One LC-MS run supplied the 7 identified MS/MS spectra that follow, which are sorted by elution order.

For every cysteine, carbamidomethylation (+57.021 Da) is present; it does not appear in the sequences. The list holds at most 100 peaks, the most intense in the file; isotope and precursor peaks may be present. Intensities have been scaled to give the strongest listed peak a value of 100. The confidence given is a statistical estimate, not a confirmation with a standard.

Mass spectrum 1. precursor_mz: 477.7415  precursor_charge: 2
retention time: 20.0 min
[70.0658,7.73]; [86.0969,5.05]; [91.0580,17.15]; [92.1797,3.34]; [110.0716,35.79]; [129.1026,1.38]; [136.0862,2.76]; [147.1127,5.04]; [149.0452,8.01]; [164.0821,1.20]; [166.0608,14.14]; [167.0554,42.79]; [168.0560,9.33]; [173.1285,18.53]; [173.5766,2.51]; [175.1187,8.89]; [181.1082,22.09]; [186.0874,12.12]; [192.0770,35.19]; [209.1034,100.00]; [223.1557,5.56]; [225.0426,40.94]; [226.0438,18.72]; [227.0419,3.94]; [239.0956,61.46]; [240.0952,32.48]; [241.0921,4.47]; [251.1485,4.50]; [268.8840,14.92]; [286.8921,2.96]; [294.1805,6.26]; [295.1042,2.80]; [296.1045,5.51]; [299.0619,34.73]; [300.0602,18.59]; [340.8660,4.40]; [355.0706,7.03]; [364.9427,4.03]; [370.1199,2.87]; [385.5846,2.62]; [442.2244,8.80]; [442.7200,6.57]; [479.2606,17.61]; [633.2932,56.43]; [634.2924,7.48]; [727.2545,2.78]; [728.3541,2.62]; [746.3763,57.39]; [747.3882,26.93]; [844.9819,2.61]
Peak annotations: 209.1034 [b2], 746.3763 [y7], 633.2932 [y6], 110.0716 [immonium H], 181.1082 [a2], 175.1187 [y1], 442.2244 [y8 2+], 634.2924 [y6 isotope], 86.0969 [immonium L/I]
Top candidate: AHINSAGER
Conf.: 95%
Other possibilities: none found
Formula: C38H63N15O14 | Neutral mass: 953.468 Da

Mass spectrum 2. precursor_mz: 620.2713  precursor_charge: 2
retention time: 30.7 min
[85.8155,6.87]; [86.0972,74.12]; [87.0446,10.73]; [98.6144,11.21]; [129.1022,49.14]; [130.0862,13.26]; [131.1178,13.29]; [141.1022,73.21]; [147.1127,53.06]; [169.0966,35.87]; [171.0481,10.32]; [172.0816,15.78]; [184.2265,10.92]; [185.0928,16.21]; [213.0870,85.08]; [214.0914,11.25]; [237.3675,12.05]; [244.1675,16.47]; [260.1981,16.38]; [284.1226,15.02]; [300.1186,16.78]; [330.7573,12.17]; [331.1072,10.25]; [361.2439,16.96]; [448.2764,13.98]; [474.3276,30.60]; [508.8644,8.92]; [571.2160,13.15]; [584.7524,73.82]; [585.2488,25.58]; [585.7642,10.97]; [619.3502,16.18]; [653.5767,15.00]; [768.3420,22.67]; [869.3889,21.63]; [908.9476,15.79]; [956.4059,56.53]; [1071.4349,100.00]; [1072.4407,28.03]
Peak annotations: 1071.4349 [y9], 213.0870 [internal PD], 86.0972 [immonium L/I], 584.7524 [y10 2+], 141.1022 [a2], 956.4059 [y8], 147.1127 [y1], 129.1022 [y1-H2O], 169.0966 [b2], 1072.4407 [y9 isotope], 585.2488 [y10 2+ isotope], 768.3420 [y6], 869.3889 [y7], 361.2439 [y3], 300.1186 [internal PDS], 260.1981 [y2], 185.0928 [internal PD-CO], 284.1226 [b3], 448.2764 [y4], 130.0862 [y1-NH3], 214.0914 [internal PD isotope]
Top candidate: APDSTCCSTLK
Conf.: 99%
Other possibilities: none found
Formula: C48H82N14O20S2 | Neutral mass: 1238.528 Da

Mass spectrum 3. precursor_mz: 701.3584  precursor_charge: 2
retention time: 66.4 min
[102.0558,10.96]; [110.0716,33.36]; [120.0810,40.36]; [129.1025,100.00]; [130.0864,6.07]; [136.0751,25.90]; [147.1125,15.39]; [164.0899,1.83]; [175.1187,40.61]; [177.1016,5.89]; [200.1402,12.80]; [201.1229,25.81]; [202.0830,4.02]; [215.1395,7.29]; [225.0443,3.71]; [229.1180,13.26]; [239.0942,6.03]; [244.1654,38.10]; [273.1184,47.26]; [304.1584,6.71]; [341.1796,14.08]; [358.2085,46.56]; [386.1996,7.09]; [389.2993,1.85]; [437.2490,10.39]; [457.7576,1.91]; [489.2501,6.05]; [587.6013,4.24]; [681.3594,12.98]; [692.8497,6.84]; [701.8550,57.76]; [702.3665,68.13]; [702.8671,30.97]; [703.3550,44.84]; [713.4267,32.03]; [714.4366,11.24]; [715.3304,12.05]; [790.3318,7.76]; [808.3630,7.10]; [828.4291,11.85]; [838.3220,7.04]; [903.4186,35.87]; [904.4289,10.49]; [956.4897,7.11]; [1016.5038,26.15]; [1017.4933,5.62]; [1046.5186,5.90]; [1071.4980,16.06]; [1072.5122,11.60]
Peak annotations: 129.1025 [y1-H2O], 273.1184 [b3], 358.2085 [y3], 244.1654 [y2], 903.4186 [y8], 1016.5038 [y9], 147.1125 [y1], 341.1796 [y3-NH3], 904.4289 [y8 isotope], 790.3318 [y7], 386.1996 [b4], 692.8497 [parent-NH3 2+], 130.0864 [y1-NH3], 489.2501 [y4]
Top candidate: ASNILLDADMNPK
Conf.: 99%
Other possibilities: none found
Formula: C59H100N16O21S | Neutral mass: 1400.702 Da

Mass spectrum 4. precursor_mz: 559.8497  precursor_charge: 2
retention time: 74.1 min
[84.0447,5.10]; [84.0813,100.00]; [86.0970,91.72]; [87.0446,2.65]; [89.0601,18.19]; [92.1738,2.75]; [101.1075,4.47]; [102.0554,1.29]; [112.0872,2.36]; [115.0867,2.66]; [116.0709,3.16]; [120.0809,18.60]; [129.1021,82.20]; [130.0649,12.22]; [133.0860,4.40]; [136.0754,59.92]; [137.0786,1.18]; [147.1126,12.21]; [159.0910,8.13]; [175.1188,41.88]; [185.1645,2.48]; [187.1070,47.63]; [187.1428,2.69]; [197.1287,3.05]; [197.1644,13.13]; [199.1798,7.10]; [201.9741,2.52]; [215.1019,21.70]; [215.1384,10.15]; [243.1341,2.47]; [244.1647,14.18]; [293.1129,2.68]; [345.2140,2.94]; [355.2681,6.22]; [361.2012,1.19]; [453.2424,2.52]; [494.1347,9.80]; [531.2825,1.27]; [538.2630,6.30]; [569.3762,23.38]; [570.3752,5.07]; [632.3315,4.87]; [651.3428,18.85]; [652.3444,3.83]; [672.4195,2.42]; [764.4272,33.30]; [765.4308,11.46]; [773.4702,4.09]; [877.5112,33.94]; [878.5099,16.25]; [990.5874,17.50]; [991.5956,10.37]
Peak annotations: 84.0813 [immonium K-NH3], 86.0970 [immonium L/I], 175.1188 [y1], 877.5112 [y7], 764.4272 [y6], 651.3428 [y5], 120.0809 [immonium F], 990.5874 [y8], 878.5099 [y7 isotope], 765.4308 [y6 isotope], 991.5956 [y8 isotope], 538.2630 [y4], 355.2681 [b3], 101.1075 [a1], 652.3444 [y5 isotope], 112.0872 [immonium R-NH3]
Top candidate: KLIILTFDR
Conf.: 99%
Other possibilities: none found
Formula: C53H91N13O13 | Neutral mass: 1117.685 Da

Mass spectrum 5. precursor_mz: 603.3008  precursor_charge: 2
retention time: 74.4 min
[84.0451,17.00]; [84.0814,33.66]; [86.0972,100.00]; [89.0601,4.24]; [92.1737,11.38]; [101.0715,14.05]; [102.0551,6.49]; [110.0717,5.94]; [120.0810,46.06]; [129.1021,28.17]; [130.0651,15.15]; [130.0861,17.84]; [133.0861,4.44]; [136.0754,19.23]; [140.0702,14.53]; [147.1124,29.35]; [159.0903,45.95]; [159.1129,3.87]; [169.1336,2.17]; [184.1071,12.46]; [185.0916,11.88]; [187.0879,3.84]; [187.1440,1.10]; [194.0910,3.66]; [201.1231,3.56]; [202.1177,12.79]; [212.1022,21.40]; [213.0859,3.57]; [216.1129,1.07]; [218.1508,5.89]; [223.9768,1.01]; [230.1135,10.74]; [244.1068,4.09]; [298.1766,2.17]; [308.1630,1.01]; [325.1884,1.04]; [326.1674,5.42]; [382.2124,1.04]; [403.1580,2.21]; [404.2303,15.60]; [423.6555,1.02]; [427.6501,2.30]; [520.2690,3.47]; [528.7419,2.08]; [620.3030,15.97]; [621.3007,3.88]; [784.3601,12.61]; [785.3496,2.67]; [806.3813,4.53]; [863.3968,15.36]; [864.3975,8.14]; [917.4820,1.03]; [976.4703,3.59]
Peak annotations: 86.0972 [immonium L/I], 159.0903 [immonium W], 84.0814 [immonium K-NH3], 147.1124 [y1], 129.1021 [y1-H2O], 212.1022 [b2-H2O], 130.0861 [y1-NH3], 84.0451 [immonium Q-NH3], 620.3030 [y5], 404.2303 [y3], 863.3968 [y7], 101.0715 [a1], 202.1177 [a2], 784.3601 [b7-H2O], 230.1135 [b2], 864.3975 [y7 isotope], 218.1508 [y2], 326.1674 [b3-NH3], 806.3813 [y6], 244.1068 [internal GW], 621.3007 [y5 isotope], 976.4703 [y8], 213.0859 [b2-NH3], 201.1231 [y2-NH3], 785.3496 [b7-NH3], 403.1580 [internal WTD], 216.1129 [internal GW-CO], 325.1884 [b3-H2O], 382.2124 [b4-H2O]
Top candidate: QTIGWTDWAK
Conf.: 99%
Other possibilities: none found
Formula: C56H80N14O16 | Neutral mass: 1204.587 Da

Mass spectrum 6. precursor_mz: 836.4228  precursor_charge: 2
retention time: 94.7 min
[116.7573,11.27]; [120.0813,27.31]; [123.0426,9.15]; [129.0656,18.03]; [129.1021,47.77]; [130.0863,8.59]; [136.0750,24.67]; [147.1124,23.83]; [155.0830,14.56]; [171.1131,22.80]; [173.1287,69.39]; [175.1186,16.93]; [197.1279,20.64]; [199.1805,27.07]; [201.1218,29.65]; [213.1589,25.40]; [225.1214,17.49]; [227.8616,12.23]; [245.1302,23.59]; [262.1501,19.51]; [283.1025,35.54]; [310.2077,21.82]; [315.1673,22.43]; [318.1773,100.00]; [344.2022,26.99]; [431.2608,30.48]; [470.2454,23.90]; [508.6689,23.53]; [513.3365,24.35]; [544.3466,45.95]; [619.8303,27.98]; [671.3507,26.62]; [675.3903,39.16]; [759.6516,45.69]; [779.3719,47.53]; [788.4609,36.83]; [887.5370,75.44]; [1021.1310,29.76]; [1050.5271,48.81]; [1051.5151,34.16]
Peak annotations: 318.1773 [y3], 129.1021 [y1-H2O], 544.3466 [y5], 675.3903 [y6], 788.4609 [y7], 431.2608 [y4], 147.1124 [y1], 130.0863 [y1-NH3]
Top candidate: QHANANM[Oxidation]TIMLIGNK
Conf.: 90%
Other possibilities: none found
Formula: C69H118N22O22S2 | Neutral mass: 1670.831 Da

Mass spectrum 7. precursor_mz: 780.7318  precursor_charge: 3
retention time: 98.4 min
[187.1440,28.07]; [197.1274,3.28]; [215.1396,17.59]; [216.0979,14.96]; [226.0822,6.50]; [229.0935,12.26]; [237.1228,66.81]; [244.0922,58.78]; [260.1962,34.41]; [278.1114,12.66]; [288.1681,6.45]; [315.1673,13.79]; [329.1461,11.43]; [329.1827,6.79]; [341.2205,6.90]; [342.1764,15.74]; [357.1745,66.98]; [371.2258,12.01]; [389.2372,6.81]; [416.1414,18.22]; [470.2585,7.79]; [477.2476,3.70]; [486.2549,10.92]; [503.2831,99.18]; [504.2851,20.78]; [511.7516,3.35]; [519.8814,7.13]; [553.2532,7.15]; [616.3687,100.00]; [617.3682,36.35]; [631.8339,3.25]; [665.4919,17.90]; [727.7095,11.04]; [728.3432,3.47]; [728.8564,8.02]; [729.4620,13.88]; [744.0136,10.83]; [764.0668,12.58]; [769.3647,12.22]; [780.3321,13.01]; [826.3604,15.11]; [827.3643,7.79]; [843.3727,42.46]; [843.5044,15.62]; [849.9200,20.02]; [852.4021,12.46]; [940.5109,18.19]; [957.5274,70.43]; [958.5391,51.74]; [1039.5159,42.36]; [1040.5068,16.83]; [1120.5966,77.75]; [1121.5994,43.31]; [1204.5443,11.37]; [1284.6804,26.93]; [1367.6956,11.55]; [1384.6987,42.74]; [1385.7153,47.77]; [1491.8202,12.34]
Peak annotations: 616.3687 [y5], 503.2831 [y4], 1120.5966 [y9], 957.5274 [y8], 357.1745 [internal INE], 244.0922 [internal EN], 958.5391 [y8 isotope], 1121.5994 [y9 isotope], 1384.6987 [y11], 843.3727 [b9], 1039.5159 [b11-H2O], 617.3682 [y5 isotope], 260.1962 [y2], 187.1440 [a2], 504.2851 [y4 isotope], 416.1414 [internal DENG], 940.5109 [y8-NH3], 215.1396 [b2], 342.1764 [internal NNL], 843.5044 [y7], 826.3604 [b9-NH3], 216.0979 [internal TGG], 729.4620 [y6], 315.1673 [internal TGGV], 278.1114 [internal YN], 229.0935 [internal NN], 371.2258 [y3-H2O], 1367.6956 [y11-NH3], 329.1461 [internal GGVD], 486.2549 [y4-NH3], 470.2585 [y8-H2O 2+], 827.3643 [b9-NH3 isotope], 341.2205 [internal NLI], 389.2372 [y3], 329.1827 [b4], 226.0822 [internal EN-H2O], 197.1274 [b2-H2O]
Top candidate: LTGGVDENGITYYNNLINELK
Conf.: 99%
Other possibilities: none found
Formula: C103H162N26O36 | Neutral mass: 2339.174 Da

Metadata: organism=Arabidopsis thaliana. Liquid-grown seedling roots treated with NAA; DTSSP crosslinking, microsome solubilisation in CHAPS, anti-GFP magnetic bead co-IP; short SDS-PAGE, in-gel trypsin digestion; C18 nanoLC 60 min gradient, Q Exactive HF, top-12 HCD. Sample conditions: strain: Col-0; material: roots; treatment: naphthyl acetic acid; dose: 5 µM; time: 3 days after treatment (17 days growth); medium: 0.3x Murashige and Skoog, 1% sucrose, liquid; extract: anti-GFP co-immunoprecipitation of crosslinked microsomes. The sample was digested using trypsin.